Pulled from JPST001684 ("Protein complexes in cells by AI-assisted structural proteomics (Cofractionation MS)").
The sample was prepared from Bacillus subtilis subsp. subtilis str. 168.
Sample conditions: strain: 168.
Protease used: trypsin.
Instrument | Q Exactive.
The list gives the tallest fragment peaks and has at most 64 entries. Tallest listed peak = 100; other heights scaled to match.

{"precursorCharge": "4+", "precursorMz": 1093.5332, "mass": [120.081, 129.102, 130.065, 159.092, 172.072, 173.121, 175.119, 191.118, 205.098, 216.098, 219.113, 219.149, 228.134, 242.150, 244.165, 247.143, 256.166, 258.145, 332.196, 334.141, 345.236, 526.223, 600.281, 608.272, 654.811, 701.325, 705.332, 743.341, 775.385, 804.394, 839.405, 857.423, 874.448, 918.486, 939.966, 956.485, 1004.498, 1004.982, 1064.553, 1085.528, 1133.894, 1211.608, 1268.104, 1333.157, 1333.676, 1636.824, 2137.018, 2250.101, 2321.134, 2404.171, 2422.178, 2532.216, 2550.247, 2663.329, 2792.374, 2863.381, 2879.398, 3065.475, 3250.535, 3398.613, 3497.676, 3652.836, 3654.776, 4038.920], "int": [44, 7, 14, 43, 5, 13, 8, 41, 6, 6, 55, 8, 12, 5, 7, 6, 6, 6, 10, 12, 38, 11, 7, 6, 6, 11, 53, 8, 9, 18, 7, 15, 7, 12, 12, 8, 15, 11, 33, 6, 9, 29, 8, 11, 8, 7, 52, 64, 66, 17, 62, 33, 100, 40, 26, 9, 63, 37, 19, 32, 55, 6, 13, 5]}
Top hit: AFINGNTGVVFGEWSEIQTAIEENQSKIEDYVVENDR[+14.0157]R
Assignment confidence: fairly confident, 85%
Modifications: methylation on R37; Molecular formula: C191H292N52O66; Calculated monoisotopic mass: 4370.1091 Da; Matched intensity: 81%; Backbone bonds with an ion: 20 of 37; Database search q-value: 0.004; Protein match: 2,3,4,5-tetrahydropyridine-2,6-dicarboxylate N-acetyltransferase (dapH, O34981); Position in protein: 41-78; Organism: Bacillus subtilis; Precursor neutral mass: 4370.104 Da
Peaks accounted for: F immonium = 120.08 | W immonium = 159.09 | NG internal = 172.07 | y2^2+ = 173.12 | y1 = 175.12 | a2 = 191.12 | FG internal = 205.10 | NT internal = 216.10 | b2 = 219.11 | VF-CO internal = 219.15 | IN internal = 228.13 | IQ internal = 242.15 | VF internal = 247.14 | GVV internal = 256.17 | TGV internal = 258.15 | b3 = 332.20 | FGE internal = 334.14 | y2 = 345.24 | b6-NH3 = 600.28 | y10^2+ = 654.81 | b7-NH3 = 701.33 | b9-NH3 = 857.42 | b9 = 874.45 | y15^2+ = 939.97 | b10-NH3 = 956.49 | y16^2+ = 1004.50 | y8 = 1064.55 | y20^2+ = 1211.61 | y13 = 1636.82 | y17 = 2137.02 | y18 = 2250.10 | y19 = 2321.13 | y20-H2O = 2404.17 | y20 = 2422.18 | y21-H2O = 2532.22 | y21 = 2550.25 | y22 = 2663.33 | y23 = 2792.37 | y24 = 2879.40 | y25 = 3065.48 | y28 = 3398.61 | y29 = 3497.68